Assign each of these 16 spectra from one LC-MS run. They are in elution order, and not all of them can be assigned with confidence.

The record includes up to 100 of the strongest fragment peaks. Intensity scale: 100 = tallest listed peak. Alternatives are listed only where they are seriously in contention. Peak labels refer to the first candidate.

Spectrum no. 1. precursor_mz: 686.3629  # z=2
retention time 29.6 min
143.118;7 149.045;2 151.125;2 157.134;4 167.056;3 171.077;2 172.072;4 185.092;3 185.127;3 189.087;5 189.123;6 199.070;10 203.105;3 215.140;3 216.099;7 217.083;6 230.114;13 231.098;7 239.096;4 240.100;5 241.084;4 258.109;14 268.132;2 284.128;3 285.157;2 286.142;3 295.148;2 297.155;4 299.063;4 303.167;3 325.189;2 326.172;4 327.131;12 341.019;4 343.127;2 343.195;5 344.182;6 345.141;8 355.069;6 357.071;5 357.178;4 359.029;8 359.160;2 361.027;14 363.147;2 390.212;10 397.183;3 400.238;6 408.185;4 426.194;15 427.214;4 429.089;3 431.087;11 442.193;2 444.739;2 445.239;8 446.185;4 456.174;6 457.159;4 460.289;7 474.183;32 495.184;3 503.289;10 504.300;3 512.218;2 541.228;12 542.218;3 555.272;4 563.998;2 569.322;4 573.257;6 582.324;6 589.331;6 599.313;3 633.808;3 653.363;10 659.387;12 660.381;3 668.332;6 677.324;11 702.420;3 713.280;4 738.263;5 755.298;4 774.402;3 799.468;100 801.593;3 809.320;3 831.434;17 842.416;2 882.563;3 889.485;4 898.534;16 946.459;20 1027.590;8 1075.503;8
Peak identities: 460.289: y3, 589.331: y4, 702.420: y5, 799.468: y6, 400.238: y6 2+, 898.534: y7, 217.083: b2, 345.141: b3, 474.183: b4, 573.257: b5, 343.195: y5-NH3 2+, 569.322: y9-H2O 2+, 199.070: b2-H2O, 327.131: b3-H2O, 456.174: b4-H2O, 457.159: b4-NH3, 189.087: a2, 446.185: a4, 326.172: internal EVP, 357.178: internal QEV, 359.160: internal TQE
Top candidate: DTQEVPLEKAK(gg)
Posterior probability: 60%
Next best: DTQEVPLEK(gg)AK (40%)

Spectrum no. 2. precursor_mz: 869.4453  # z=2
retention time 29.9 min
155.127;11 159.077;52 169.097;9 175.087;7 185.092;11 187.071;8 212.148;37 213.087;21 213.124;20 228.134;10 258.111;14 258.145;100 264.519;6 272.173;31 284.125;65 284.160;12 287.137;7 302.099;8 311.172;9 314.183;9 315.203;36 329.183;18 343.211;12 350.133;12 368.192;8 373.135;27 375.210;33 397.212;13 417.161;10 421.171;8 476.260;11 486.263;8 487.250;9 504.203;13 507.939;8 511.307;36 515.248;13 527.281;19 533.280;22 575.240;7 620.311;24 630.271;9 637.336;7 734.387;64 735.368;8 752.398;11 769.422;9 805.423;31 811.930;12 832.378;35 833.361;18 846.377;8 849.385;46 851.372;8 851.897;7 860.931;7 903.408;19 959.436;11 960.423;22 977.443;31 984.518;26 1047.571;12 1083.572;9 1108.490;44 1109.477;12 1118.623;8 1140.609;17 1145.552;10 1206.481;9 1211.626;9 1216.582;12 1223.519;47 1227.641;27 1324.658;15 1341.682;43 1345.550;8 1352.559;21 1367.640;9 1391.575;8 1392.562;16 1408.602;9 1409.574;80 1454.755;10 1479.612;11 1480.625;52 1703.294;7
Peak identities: 315.203: y3, 527.281: y5, 769.422: y6, 984.518: y8, 1083.572: y9, 1140.609: y10, 1227.641: y11, 1341.682: y12, 1454.755: y13, 811.930: y15 2+, 213.087: b2, 284.125: b3, 397.212: b4, 752.398: y6-NH3, 533.280: y9-H2O 2+, 1324.658: y12-NH3, 185.092: a2, 860.931: precursor-NH3 2+
Top candidate: DPALNSGVSQK(gg)PDPAK
Posterior probability: 99%
Matched intensity: 22%

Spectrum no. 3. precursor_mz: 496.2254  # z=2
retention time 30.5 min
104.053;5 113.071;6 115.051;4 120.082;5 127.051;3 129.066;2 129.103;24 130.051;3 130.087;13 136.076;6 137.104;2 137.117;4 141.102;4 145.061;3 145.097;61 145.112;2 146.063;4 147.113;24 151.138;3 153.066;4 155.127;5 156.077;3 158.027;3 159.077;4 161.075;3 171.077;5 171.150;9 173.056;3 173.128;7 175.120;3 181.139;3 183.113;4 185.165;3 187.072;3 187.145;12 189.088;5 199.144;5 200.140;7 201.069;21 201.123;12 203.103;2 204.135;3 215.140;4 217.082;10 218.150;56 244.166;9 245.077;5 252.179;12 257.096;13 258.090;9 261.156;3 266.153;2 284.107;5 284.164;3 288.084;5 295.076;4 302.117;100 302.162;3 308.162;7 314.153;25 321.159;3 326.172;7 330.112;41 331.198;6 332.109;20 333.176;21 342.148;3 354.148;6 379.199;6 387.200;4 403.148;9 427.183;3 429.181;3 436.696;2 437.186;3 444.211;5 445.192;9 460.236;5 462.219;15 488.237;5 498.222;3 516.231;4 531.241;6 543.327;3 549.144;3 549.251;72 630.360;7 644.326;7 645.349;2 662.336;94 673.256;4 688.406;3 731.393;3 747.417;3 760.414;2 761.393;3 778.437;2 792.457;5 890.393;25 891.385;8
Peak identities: 147.113: y1, 218.150: y2, 333.176: y3, 462.219: y4, 549.251: y5, 662.336: y6, 890.393: y7, 330.112: b2, 129.103: y1-H2O, 130.087: y1-NH3, 200.140: y2-H2O, 201.123: y2-NH3, 444.211: y4-H2O, 445.192: y4-NH3, 531.241: y5-H2O, 644.326: y6-H2O, 436.696: y7-H2O 2+, 437.186: y7-NH3 2+, 302.117: a2, 159.077: internal DA-CO, 187.072: internal DA, 189.088: internal SE-CO, 217.082: internal SE, 245.077: internal ED, 314.153: internal C[+125.0477]L-CO, 332.109: internal SED, 342.148: internal C[+125.0477]L, 403.148: internal SEDA, 429.181: internal C[+125.0477]LS
Top candidate: TC[+125.0477]LSEDAK
Posterior probability: 90%

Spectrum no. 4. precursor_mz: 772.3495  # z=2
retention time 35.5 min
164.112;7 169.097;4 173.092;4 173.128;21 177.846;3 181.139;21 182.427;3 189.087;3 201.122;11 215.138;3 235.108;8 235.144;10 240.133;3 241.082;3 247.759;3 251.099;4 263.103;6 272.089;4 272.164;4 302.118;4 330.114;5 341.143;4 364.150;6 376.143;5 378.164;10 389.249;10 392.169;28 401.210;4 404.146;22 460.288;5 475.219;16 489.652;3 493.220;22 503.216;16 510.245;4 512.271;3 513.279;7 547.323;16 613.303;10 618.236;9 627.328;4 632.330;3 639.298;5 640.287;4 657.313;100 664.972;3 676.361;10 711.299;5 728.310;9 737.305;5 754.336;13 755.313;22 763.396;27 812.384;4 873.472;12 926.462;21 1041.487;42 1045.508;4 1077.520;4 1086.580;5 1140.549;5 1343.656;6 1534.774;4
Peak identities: 389.249: y2, 460.288: y3, 547.323: y4, 676.361: y5, 763.396: y6, 926.462: y7, 1041.487: y8, 1140.549: y9, 241.082: b2, 404.146: b3, 503.216: b4, 618.236: b5, 376.143: a3, 475.219: a4, 378.164: internal YVD
Top candidate: (pyro)-QEYVDYSESAK(gg)K
Posterior probability: 85%
Next best: (pyro)-QEYVDYSESAKK(gg) (10%)
Matched intensity: 34%

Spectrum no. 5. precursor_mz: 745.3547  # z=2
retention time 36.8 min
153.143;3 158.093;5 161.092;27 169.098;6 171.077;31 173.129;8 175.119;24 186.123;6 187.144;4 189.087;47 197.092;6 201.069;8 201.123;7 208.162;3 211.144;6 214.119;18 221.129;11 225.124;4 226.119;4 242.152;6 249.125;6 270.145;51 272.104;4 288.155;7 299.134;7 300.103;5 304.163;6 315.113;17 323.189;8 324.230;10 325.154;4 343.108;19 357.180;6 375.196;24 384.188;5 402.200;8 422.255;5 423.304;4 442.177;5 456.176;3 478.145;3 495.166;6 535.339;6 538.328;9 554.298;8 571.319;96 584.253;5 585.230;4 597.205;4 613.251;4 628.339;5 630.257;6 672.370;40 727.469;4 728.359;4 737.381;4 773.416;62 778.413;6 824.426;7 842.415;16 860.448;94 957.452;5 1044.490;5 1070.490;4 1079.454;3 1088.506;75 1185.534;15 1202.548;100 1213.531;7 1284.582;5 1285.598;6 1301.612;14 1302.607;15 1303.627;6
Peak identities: 175.119: y1, 304.163: y2, 375.196: y3, 571.319: y5, 672.370: y6, 773.416: y7, 860.448: y8, 1088.506: y9, 1202.548: y10, 1301.612: y11, 189.087: b2, 288.155: b3, 402.200: b4, 630.257: b5, 158.093: y1-NH3, 554.298: y5-NH3, 1070.490: y9-H2O, 1284.582: y11-NH3, 171.077: b2-H2O, 270.145: b3-H2O, 384.188: b4-H2O, 161.092: a2, 173.129: internal TV-CO, 186.123: internal VN-CO, 201.123: internal TV, 214.119: internal VN, 315.113: internal NC[+125.0477]-CO, 343.108: internal NC[+125.0477], 442.177: internal VNC[+125.0477], 1302.607: y11 isotope
Top candidate: STVNC[+125.0477]STTPVAER
Posterior probability: 90%

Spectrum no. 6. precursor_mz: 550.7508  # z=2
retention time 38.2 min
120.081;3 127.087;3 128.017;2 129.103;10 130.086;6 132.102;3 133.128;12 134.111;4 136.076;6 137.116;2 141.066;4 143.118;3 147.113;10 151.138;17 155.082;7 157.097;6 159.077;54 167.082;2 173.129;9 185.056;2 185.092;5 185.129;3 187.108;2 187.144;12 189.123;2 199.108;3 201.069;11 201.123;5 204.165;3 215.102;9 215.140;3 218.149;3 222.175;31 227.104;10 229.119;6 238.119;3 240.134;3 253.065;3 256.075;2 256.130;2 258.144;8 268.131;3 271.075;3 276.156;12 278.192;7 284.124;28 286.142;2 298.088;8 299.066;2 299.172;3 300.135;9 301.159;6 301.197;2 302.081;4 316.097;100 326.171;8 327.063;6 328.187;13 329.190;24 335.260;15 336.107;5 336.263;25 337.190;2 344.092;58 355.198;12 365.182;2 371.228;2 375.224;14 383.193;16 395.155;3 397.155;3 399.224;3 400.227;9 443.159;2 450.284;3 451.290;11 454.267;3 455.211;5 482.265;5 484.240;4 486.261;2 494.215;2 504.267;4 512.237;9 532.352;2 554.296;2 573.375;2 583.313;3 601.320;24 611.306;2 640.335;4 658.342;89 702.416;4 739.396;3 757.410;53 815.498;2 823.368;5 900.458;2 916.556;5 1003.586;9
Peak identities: 147.113: y1, 276.156: y2, 375.224: y3, 504.267: y4, 601.320: y5, 658.342: y6, 757.410: y7, 344.092: b2, 443.159: b3, 129.103: y1-H2O, 130.086: y1-NH3, 258.144: y2-H2O, 486.261: y4-H2O, 583.313: y5-H2O, 640.335: y6-H2O, 739.396: y7-H2O, 316.097: a2, 127.087: internal GP-CO, 155.082: internal GP, 157.097: internal VG, 199.108: internal PE-CO, 201.123: internal EV-CO, 227.104: internal PE, 229.119: internal EV, 284.124: internal GPE, 326.171: internal PEV, 383.193: internal VGPE, 455.211: internal PEVE
Top candidate: DC[+125.0477]VGPEVEK
Posterior probability: 90%

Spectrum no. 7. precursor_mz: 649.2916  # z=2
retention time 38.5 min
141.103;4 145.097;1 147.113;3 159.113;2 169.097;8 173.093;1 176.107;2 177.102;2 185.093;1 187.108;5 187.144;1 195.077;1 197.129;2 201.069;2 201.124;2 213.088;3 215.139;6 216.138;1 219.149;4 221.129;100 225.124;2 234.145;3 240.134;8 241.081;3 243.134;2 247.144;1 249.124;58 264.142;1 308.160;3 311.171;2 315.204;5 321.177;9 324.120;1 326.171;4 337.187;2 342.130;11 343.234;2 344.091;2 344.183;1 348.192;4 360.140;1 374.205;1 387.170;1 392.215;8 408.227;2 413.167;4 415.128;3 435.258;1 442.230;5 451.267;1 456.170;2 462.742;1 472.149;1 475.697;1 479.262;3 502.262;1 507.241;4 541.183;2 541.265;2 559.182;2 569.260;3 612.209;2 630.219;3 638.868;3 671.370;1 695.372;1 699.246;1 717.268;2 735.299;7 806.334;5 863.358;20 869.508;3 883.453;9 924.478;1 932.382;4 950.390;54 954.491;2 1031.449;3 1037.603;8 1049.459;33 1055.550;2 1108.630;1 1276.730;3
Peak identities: 147.113: y1, 234.145: y2, 321.177: y3, 392.215: y4, 507.241: y5, 735.299: y6, 806.334: y7, 863.358: y8, 950.390: y9, 475.697: y9 2+, 1049.459: y10, 249.124: b2, 348.192: b3, 374.205: y4-H2O, 932.382: y9-H2O, 1031.449: y10-H2O, 221.129: a2, 159.113: internal VS-CO, 169.097: internal VS-H2O, 187.108: internal VS, 219.149: internal FV-CO, 247.144: internal FV, 344.091: internal C[+125.0477]D, 415.128: internal AC[+125.0477]D, 472.149: internal GAC[+125.0477]D
Top candidate: TFVSGAC[+125.0477]DASSK
Posterior probability: 90%

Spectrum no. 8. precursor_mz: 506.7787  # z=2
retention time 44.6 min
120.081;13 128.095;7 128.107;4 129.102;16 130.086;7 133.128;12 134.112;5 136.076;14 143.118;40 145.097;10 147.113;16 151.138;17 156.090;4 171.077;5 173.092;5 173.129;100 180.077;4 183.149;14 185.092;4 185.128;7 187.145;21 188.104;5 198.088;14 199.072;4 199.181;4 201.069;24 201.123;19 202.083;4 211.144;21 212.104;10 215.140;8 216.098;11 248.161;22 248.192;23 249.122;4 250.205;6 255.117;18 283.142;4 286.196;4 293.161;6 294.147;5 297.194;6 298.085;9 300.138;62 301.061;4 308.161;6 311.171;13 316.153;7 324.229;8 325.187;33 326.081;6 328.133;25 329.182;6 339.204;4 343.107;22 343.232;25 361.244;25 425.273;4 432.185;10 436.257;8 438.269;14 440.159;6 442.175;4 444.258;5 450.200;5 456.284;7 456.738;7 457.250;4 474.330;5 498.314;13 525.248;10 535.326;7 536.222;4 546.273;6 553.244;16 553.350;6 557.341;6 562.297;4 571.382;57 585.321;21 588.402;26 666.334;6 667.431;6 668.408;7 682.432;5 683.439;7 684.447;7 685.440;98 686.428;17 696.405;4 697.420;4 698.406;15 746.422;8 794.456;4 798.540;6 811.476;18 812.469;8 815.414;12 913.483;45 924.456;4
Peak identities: 147.113: y1, 248.161: y2, 361.244: y3, 474.330: y4, 571.382: y5, 286.196: y5 2+, 913.483: y7, 457.250: y7 2+, 328.133: b2, 442.175: b3, 129.102: y1-H2O, 130.086: y1-NH3, 343.232: y3-H2O, 300.138: a2, 324.229: internal PII, 325.187: internal NPI, 438.269: internal NPII, 440.159: internal C[+125.0477]NP, 553.244: internal C[+125.0477]NPI
Top candidate: VC[+125.0477]NPIITK
Posterior probability: 90%

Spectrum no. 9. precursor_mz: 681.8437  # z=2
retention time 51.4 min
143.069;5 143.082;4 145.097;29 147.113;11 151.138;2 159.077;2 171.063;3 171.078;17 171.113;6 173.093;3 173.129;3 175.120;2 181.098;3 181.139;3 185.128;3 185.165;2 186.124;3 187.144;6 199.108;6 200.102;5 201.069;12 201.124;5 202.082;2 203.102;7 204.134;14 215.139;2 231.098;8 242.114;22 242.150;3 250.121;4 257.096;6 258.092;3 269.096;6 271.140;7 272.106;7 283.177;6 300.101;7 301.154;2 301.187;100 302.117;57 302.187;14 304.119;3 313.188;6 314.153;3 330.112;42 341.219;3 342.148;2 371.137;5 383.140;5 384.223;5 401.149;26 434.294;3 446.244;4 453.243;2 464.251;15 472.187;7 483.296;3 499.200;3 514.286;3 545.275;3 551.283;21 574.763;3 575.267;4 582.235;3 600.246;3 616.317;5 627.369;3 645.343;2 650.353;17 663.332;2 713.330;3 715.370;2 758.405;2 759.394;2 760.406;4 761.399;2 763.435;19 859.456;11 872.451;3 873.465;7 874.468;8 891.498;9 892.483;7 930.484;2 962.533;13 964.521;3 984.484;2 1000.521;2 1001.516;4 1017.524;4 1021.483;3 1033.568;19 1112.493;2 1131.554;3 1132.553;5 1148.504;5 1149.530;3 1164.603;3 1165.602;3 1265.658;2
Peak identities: 147.113: y1, 204.134: y2, 301.187: y3, 464.251: y4, 551.283: y5, 650.353: y6, 763.435: y7, 891.498: y8, 962.533: y9, 1033.568: y10, 330.112: b2, 401.149: b3, 472.187: b4, 600.246: b5, 713.330: b6, 186.124: y2-H2O, 283.177: y3-H2O, 446.244: y4-H2O, 874.468: y8-NH3, 383.140: b3-H2O, 582.235: b5-H2O, 302.117: a2, 143.082: internal AA, 200.102: internal AQ, 242.150: internal QL, 271.140: internal AAQ, 272.106: internal C[+125.0477]A-CO, 300.101: internal C[+125.0477]A, 313.188: internal AQL, 341.219: internal QLV, 371.137: internal C[+125.0477]AA, 384.223: internal AAQL, 499.200: internal C[+125.0477]AAQ
Top candidate: TC[+125.0477]AAQLVSYPGK
Posterior probability: 90%

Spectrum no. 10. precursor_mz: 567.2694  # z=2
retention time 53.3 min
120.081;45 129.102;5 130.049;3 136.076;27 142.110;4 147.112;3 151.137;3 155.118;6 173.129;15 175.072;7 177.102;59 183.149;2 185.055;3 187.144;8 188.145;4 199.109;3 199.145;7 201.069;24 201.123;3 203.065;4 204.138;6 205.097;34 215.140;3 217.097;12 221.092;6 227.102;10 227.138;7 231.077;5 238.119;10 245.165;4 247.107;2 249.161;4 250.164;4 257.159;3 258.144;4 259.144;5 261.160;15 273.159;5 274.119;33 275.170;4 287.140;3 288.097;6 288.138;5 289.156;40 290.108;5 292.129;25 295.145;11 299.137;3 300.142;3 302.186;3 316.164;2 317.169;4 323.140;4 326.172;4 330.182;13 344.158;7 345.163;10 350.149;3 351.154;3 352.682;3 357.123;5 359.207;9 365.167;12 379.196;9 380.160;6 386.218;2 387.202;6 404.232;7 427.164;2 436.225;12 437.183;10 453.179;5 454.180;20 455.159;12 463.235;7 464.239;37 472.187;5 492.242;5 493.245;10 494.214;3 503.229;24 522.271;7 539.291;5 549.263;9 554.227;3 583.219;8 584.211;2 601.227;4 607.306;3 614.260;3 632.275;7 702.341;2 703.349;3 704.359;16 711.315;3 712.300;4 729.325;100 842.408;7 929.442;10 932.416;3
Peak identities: 147.112: y1, 275.170: y2, 503.229: y3, 632.275: y4, 729.325: y5, 365.167: y5 2+, 842.408: y6, 929.442: y7, 205.097: b2, 292.129: b3, 129.102: y1-H2O, 257.159: y2-H2O, 258.144: y2-NH3, 614.260: y4-H2O, 711.315: y5-H2O, 712.300: y5-NH3, 274.119: b3-H2O, 387.202: b4-H2O, 177.102: a2, 455.159: internal PEC[+125.0477], 583.219: internal PEC[+125.0477]Q, 120.081: immonium F
Top candidate: GFSIPEC[+125.0477]QK
Posterior probability: 90%

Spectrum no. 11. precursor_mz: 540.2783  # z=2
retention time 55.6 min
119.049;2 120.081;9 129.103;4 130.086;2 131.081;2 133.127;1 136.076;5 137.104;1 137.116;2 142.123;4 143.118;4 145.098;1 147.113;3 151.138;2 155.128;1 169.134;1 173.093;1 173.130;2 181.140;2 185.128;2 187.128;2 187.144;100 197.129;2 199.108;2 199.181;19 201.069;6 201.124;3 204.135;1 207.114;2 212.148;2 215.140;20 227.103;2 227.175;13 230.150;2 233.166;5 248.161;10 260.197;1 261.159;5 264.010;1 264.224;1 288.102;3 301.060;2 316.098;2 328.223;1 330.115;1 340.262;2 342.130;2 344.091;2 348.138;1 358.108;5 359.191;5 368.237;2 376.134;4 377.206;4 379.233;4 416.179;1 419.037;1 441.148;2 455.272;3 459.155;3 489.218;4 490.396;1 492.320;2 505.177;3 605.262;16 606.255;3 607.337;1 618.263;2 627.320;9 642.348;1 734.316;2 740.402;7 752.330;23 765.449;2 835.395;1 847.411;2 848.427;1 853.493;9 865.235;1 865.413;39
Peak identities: 147.113: y1, 248.161: y2, 377.206: y3, 605.262: y4, 752.330: y5, 865.413: y6, 215.140: b2, 328.223: b3, 129.103: y1-H2O, 130.086: y1-NH3, 230.150: y2-H2O, 359.191: y3-H2O, 734.316: y5-H2O, 847.411: y6-H2O, 197.129: b2-H2O, 187.144: a2, 199.181: internal II-CO, 227.175: internal II, 233.166: internal IF-CO, 261.159: internal IF, 330.115: internal C[+125.0477]E-CO, 348.138: internal FC[+125.0477]-CO, 358.108: internal C[+125.0477]E, 376.134: internal FC[+125.0477], 441.148: internal C[+125.0477]ET-H2O, 459.155: internal C[+125.0477]ET, 489.218: internal IFC[+125.0477], 505.177: internal FC[+125.0477]E, 618.263: internal IFC[+125.0477]E, 120.081: immonium F
Top candidate: TIIFC[+125.0477]ETK
Posterior probability: 90%

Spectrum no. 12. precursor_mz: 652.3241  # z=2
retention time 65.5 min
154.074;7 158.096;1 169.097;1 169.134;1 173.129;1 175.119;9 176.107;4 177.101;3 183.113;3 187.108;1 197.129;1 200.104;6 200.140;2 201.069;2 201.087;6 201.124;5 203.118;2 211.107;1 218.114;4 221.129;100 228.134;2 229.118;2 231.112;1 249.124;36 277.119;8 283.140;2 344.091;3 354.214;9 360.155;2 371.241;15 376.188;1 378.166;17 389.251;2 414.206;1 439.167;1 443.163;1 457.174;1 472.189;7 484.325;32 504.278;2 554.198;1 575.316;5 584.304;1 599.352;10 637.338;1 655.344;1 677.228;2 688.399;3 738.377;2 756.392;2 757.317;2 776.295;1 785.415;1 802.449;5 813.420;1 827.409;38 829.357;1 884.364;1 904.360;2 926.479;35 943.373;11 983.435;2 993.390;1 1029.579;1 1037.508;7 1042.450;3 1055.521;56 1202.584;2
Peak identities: 175.119: y1, 371.241: y3, 484.325: y4, 599.352: y5, 827.409: y6, 414.206: y6 2+, 926.479: y7, 1055.521: y8, 1202.584: y9, 249.124: b2, 378.166: b3, 354.214: y3-NH3, 1037.508: y8-H2O, 231.112: b2-H2O, 360.155: b3-H2O, 221.129: a2, 169.134: internal PV-CO, 197.129: internal PV, 201.124: internal EV-CO, 211.107: internal EV-H2O, 229.118: internal EV, 277.119: internal FE, 344.091: internal C[+125.0477]D, 376.188: internal FEV, 439.167: internal EVC[+125.0477]-H2O, 443.163: internal VC[+125.0477]D, 457.174: internal EVC[+125.0477]
Top candidate: TFEVC[+125.0477]DLPVR
Posterior probability: 90%
Likely also present: TPASINATPANINLADLTR (3+, m/z 651.69): 389.251: y3, 504.278: y4, 575.316: y5, 584.304: b6, 655.344: b7, 688.399: y6, 756.392: b8

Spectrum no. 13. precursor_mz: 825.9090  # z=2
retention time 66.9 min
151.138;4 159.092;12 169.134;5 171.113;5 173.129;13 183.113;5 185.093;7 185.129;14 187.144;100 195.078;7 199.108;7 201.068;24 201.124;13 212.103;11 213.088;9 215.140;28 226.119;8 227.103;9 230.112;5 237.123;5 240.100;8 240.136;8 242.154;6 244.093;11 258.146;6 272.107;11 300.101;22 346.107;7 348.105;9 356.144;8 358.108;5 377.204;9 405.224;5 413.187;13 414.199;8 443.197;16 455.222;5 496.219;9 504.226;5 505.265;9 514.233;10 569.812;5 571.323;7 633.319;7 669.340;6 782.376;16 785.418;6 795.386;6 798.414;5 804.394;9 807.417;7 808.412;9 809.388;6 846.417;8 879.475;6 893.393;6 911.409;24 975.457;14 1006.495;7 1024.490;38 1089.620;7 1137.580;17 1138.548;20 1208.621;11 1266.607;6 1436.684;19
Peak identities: 377.204: y3, 505.265: y4, 782.376: y6, 911.409: y7, 1024.490: y8, 1137.580: y9, 1208.621: y10, 1436.684: y11, 215.140: b2, 443.197: b3, 514.233: b4, 258.146: y2-H2O, 893.393: y7-H2O, 1006.495: y8-H2O, 496.219: b4-H2O, 187.144: a2, 185.129: internal AI, 244.093: internal EN, 272.107: internal C[+125.0477]A-CO, 300.101: internal C[+125.0477]A, 413.187: internal IC[+125.0477]A
Top candidate: TIC[+125.0477]AILENYQTEK
Posterior probability: 90%

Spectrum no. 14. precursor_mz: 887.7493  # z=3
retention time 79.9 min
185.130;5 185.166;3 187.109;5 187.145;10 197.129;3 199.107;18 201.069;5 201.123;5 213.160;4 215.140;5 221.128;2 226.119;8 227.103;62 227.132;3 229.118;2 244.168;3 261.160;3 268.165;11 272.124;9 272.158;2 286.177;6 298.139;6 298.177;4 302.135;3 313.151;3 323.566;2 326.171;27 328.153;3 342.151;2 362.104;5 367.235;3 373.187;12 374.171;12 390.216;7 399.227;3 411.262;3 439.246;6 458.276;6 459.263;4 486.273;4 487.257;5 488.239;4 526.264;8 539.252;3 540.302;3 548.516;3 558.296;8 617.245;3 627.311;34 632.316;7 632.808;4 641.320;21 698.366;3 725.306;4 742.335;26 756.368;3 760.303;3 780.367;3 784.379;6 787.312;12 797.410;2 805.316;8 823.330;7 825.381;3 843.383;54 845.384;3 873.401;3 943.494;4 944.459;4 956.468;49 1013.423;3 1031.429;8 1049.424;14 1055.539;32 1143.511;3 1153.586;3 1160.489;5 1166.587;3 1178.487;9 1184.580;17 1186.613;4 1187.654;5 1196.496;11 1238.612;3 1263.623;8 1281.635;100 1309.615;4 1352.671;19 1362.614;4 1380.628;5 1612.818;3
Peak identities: 526.264: y4, 627.311: y5, 742.335: y6, 843.383: y7, 956.468: y8, 1055.539: y9, 1184.580: y10, 1281.635: y11, 641.320: y11 2+, 1352.671: y12, 1612.818: y14, 823.330: b7, 1049.424: b9, 1196.496: b10, 1380.628: b12, 725.306: y6-NH3, 825.381: y7-H2O, 1263.623: y11-H2O, 632.316: y11-H2O 2+, 632.808: y11-NH3 2+, 272.124: b3-H2O, 805.316: b7-H2O, 1178.487: b10-H2O, 1362.614: b12-H2O, 185.130: internal LA, 185.166: internal VL-CO, 187.145: internal LT-CO, 197.129: internal LT-H2O, 199.107: internal TP, 201.123: internal EV-CO, 213.160: internal VL, 215.140: internal LT, 227.103: internal PE, 229.118: internal EV, 261.160: internal FL, 298.139: internal APE, 326.171: internal PEV, 328.153: internal TPE, 374.171: internal PEF, 487.257: internal PEFL, 540.302: internal PEVLT, 558.296: internal PEFLA
Top candidate: TSTFC[+125.0477]GTPEFLAPEVLTDTSYTR
Posterior probability: 90%

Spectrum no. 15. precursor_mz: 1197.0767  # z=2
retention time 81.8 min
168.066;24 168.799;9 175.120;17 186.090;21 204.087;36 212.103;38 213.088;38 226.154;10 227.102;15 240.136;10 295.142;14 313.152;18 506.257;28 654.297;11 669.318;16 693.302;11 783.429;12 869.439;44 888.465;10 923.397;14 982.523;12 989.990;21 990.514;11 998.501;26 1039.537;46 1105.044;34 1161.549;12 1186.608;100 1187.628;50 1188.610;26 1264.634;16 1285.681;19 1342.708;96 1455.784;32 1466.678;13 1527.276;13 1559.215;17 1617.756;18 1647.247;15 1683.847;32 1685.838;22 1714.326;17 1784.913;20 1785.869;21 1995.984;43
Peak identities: 175.120: y1, 506.257: y4, 669.318: y5, 869.439: y7, 982.523: y8, 1039.537: y9, 1186.608: y10, 1285.681: y11, 1342.708: y12, 1455.784: y13, 1683.847: y14, 1784.913: y15, 1995.984: y17, 998.501: y17 2+, 1161.549: y20 2+, 186.090: b2, 989.990: y17-NH3 2+, 212.103: internal NP, 213.088: internal PD, 295.142: internal PNT-H2O, 313.152: internal PNT, 654.297: internal PNTC[+125.0477]L
Top candidate: ANPDPNTC[+125.0477]LGVFGLSLYTTER
Posterior probability: 90%

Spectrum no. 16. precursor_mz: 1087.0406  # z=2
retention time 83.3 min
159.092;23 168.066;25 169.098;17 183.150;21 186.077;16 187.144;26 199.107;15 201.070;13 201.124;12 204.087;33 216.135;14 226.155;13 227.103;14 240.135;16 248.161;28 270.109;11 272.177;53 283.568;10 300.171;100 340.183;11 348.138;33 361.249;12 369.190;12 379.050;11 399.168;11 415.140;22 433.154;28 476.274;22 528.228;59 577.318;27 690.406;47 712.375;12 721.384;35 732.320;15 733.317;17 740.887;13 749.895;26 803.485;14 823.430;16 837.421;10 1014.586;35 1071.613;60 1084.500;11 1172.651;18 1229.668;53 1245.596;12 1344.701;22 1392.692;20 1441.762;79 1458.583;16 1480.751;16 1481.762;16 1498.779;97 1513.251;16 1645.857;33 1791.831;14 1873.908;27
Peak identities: 248.161: y2, 361.249: y3, 476.274: y4, 577.318: y5, 690.406: y6, 803.485: y7, 1014.586: y9, 1071.613: y10, 1172.651: y11, 1229.668: y12, 1344.701: y13, 1441.762: y14, 721.384: y14 2+, 1498.779: y15, 749.895: y15 2+, 1645.857: y16, 823.430: y16 2+, 1873.908: y17, 300.171: b2, 528.228: b3, 732.320: b5, 712.375: y14-H2O 2+, 1480.751: y15-H2O, 1481.762: y15-NH3, 740.887: y15-H2O 2+, 272.177: a2, 270.109: internal GPD, 433.154: internal C[+125.0477]FG, 159.092: immonium W
Top candidate: IWC[+125.0477]FGPDGTGPNILTDITK
Posterior probability: 90%

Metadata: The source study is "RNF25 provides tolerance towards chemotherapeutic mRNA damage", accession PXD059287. The origin of the sample is Homo sapiens. Recorded for this sample: strain: HAP1; material: cells; dose: 5 µM; time: 4 hours; extract: diGly (ubiquitin remnant) peptide enrichment. Protein cleavage by trypsin. Run on Q Exactive Plus, fragmented with HCD.